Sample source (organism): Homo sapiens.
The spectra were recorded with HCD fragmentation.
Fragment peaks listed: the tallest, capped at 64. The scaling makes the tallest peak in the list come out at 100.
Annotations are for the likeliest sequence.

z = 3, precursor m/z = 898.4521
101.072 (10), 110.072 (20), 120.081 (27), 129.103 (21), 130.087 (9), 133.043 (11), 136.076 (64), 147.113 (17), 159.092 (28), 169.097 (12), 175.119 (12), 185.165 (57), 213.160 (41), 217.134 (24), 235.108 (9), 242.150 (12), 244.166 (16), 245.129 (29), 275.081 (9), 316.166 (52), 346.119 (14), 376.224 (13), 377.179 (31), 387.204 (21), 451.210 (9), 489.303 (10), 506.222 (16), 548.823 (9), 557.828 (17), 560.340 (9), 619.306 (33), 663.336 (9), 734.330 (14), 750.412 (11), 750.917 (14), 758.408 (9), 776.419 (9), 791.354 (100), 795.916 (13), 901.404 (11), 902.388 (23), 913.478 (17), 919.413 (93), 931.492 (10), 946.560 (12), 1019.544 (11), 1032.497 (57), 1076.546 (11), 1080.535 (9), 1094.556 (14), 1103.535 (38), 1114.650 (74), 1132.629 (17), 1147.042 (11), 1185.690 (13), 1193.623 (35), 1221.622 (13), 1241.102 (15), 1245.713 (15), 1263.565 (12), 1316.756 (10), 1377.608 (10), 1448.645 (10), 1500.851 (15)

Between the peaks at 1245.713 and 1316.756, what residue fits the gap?
The gap comes to 71.043. The residue that fits is alanine (A), residue mass 71.037.

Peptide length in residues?
The peptide is 24 residues long.

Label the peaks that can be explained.
377.179	y3
506.222	y4
619.306	y5
734.330	y6
791.354	y7
919.413	y8
1032.497	y9
1103.535	y10
1263.565	y11
1377.608	y12
1448.645	y13
1241.102	y22++
213.160	b2
376.224	b3
663.336	b6
776.419	b7
1019.544	b9
1132.629	b10
1245.713	b11
1316.756	b12
795.916	b14++
901.404	y8-H2O
902.388	y8-NH3
451.210	y8-H2O++
758.408	b7-H2O
185.165	a2
235.108	int. YA
242.150	int. IQ
275.081	int. NC[+57.0215]
346.119	int. ANC[+57.0215]
101.072	Imm-Q
133.043	Imm-C(cam)
136.076	Imm-Y

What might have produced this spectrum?
LVYADTIKDLLANC[+57.0215]AIQGDLESRD, 0.99

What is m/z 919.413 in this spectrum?
Ion y8 is the peak at m/z 919.413: the last 8 residues (QGDLESRD), charge 1+.